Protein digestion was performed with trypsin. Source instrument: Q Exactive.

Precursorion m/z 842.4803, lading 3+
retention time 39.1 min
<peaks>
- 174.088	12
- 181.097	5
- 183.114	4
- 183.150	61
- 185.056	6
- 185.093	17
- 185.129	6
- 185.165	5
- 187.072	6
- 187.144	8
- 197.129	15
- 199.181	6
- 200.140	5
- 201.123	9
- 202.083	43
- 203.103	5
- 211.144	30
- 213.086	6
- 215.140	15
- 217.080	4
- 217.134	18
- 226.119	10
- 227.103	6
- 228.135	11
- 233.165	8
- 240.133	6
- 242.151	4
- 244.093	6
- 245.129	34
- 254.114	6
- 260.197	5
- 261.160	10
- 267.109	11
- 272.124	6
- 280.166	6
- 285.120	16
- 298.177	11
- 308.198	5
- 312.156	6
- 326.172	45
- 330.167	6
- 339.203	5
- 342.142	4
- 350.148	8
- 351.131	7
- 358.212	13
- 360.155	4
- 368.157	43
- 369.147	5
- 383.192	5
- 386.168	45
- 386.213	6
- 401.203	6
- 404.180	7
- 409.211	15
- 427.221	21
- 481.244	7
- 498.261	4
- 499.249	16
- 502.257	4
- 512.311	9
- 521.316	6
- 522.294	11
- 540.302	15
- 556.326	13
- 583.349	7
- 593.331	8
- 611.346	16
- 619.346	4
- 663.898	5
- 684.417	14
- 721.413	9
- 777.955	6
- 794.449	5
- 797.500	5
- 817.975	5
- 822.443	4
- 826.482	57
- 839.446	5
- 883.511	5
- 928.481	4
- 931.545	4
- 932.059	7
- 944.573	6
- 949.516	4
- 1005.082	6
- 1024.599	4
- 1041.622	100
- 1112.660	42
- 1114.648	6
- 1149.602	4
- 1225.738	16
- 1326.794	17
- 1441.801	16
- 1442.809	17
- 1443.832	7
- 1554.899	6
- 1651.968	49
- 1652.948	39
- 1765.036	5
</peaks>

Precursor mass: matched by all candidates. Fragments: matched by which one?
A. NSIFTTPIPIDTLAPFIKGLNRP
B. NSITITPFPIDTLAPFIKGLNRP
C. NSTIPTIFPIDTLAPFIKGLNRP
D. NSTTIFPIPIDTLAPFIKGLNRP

D, that is, NSTTIFPIPIDTLAPFIKGLNRP.

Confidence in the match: very strong, 99%
Fragment matches: y9 at 1041.62, internal PI-CO at 183.15, y15^2 at 826.48, y15 at 1651.97, b4-H2O at 386.17, internal PID at 326.17, b2 at 202.08, y10 at 1112.66, internal FP at 245.13, internal PI at 211.14, internal PIDT at 427.22, internal FP-CO at 217.13, y12 at 1326.79, y13+i at 1442.81, internal TT-H2O at 185.09, y13 at 1441.80, b3-H2O at 285.12, b5-H2O at 499.25, y11 at 1225.74, internal TI-H2O at 197.13, internal PIDTL at 540.30, internal TI at 215.14, y6 at 684.42, internal IFP at 358.21, y5 at 556.33, a2 at 174.09, internal LN at 228.14, internal IF at 261.16, y13^2 at 721.41, internal IF-CO at 233.17, internal TI-CO at 187.14, b4 at 404.18, y3 at 386.21, y9^2 at 521.32, y14^2 at 777.96, internal IDT-H2O at 312.16, internal IDT at 330.17, y18^2 at 1005.08, y8 at 944.57, internal LA at 185.13, y14 at 1554.90, b2-NH3 at 185.06, internal DTLA at 401.20, internal PIP at 308.20, internal TT at 203.10, internal LN-CO at 200.14, y16 at 1765.04, y12^2 at 663.90, y15-NH3^2 at 817.98, y7 at 797.50, y9-NH3 at 1024.60, y17^2 at 931.55